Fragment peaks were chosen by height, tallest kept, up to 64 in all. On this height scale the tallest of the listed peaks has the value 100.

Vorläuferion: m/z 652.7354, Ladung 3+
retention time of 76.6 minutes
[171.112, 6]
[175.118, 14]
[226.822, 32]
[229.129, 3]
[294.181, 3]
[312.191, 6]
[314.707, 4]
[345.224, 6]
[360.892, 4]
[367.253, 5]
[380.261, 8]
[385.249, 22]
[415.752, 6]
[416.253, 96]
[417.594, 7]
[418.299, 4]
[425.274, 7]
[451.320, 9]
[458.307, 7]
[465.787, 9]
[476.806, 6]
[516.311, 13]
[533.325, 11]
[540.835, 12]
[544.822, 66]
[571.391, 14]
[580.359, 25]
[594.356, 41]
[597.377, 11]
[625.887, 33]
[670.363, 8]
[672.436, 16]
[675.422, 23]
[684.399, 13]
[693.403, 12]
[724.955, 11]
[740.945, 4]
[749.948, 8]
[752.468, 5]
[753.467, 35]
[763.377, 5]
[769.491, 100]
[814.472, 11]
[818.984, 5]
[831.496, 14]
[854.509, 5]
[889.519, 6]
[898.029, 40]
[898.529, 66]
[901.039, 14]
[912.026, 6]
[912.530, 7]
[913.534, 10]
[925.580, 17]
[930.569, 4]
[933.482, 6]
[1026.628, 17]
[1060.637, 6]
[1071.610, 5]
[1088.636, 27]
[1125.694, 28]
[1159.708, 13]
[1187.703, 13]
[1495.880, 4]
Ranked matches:
1. [TMTpro]-RLAADVTGVPTLLVAR [very strong, 99%]
Chemical formula: C81[13C]7H155N23[15N]2O24
Share of listed intensity explained: 61%
Specificity: one end was not made by the enzyme
Fragment matches: y7+ = 769.491; b5++ = 416.253; b8++ = 544.822; b9++ = 594.356; y11+ = 1125.694; b8+ = 1088.636; y7++ = 385.249; y9+ = 925.580; y10+ = 1026.628; y6+ = 672.436; y5+ = 571.391; y1+ = 175.118; b5+ = 831.496; a9+ = 1159.708; b11-H2O++ = 684.399; b9+ = 1187.703; b7++ = 516.311; b11++ = 693.403; b5-NH3+ = 814.472; b6-NH3+ = 913.534; b6++ = 465.787; b12++ = 749.948; y4+ = 458.307; int PTLL = 425.274; int VA = 171.112; int PTL = 312.191; a8+ = 1060.637; y3+ = 345.224; b8-NH3+ = 1071.610; y7-NH3+ = 752.468; b12-H2O++ = 740.945; b6+ = 930.569; b3-NH3++ = 314.707; y15+ = 1495.880; y2-NH3+ = 229.129; int PTL-H2O = 294.181

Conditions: The protease used was trypsin. Data acquired on Orbitrap Fusion Lumos.